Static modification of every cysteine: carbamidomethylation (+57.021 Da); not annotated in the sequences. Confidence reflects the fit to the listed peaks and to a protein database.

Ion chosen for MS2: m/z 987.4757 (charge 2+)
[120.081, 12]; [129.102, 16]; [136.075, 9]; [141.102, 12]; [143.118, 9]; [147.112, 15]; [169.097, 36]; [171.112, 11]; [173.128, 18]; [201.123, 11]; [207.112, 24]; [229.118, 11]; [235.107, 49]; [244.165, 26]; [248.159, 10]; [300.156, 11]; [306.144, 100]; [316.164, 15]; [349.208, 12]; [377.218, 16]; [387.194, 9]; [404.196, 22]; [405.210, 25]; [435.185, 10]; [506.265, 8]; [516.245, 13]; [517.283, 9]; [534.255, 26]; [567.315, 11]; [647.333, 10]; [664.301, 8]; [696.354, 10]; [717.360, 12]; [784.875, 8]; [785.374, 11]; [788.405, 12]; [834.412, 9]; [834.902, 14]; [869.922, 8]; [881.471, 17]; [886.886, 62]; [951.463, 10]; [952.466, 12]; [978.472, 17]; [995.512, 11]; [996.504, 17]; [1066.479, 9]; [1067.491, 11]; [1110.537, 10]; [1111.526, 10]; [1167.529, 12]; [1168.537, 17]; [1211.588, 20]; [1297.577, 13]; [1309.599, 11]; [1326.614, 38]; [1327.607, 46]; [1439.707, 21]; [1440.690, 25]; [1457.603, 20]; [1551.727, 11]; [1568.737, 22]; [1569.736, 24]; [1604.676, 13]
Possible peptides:
1. SFAVEIDTDNGKEFATTK isolated at M+1, probability 0.85
2. none of these, probability 0.15
Modified residues: none | Elemental formula: C86H133N21O32 | Monoisotopic mass: 1971.9426 Da | Explained intensity: 57% | Backbone bonds with an ion: 14 of 17 | Stretches of unproven order: S1-F2, G11-K12, F14-A15
Annotation:
- y1 +K, 147.112
- y2 +T, 248.159
- y3 +T, 349.208
- y5 +FA, 567.315
- y6 +E, 696.354
- y8 +GK, 881.471
- y9 +N, 995.512
- y10 +D, 1110.537
- y11 +T, 1211.588
- y12 +D, 1326.614
- y13 +I, 1439.707
- y14 +E, 1568.737
- y14^2, 784.875
- y15^2 +V, 834.412
- y16^2 +A, 869.922
- b2 +SF, 235.107
- b3 +A, 306.144
- b4 +V, 405.210
- b5 +E, 534.255
- b6 +I, 647.333
- y1-H2O, 129.102
- b5-H2O, 516.245
- a2, 207.112
- a4, 377.218
- int(AV-CO), 143.118
- int(AV), 171.112
- int(VE-CO), 201.123
- int(VE), 229.118
- int(AVE), 300.156
- imm(F), 120.081
- y14^2 isotope, 785.374
- y12 isotope, 1327.607
- y14 isotope, 1569.736

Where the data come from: Proteins were cut into peptides with trypsin. Tandem mass spectra were obtained by HCD.